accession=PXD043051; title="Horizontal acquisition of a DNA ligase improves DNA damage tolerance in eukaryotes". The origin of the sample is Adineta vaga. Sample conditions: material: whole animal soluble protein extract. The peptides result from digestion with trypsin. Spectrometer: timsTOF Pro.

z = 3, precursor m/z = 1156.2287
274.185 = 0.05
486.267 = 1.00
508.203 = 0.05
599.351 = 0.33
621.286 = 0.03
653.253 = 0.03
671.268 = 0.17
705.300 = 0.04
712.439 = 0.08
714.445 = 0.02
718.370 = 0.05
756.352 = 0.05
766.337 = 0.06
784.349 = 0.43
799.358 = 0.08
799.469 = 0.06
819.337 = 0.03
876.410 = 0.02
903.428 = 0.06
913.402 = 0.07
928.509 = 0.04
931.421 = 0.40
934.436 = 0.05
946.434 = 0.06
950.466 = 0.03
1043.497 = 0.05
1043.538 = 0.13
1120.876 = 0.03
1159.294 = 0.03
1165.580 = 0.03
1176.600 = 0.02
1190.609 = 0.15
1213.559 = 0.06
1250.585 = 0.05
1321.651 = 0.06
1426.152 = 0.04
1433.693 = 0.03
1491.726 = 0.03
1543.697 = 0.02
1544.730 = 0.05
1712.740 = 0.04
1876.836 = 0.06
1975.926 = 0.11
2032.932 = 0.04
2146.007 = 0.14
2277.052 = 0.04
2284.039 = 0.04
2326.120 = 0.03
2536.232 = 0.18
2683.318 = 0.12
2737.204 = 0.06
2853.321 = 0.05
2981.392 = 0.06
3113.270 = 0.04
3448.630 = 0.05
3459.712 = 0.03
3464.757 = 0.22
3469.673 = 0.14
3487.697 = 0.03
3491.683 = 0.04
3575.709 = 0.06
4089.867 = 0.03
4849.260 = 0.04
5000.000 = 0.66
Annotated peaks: y5 (599.351), y10 (1176.600), y23 (2536.232), y24 +F (2683.318), b5 (508.203), b6 +Y (671.268), b7 +I (784.349), b8 +F (931.421), b6-H2O (653.253), b7-H2O (766.337), b8-H2O (913.402), a7 (756.352), a8 (903.428)
Putative IDs:
* TGYDAYIFPNNTSIGEFVGLMFDESVVPDIR: 0.60
Precursor neutral mass: 3465.664 Da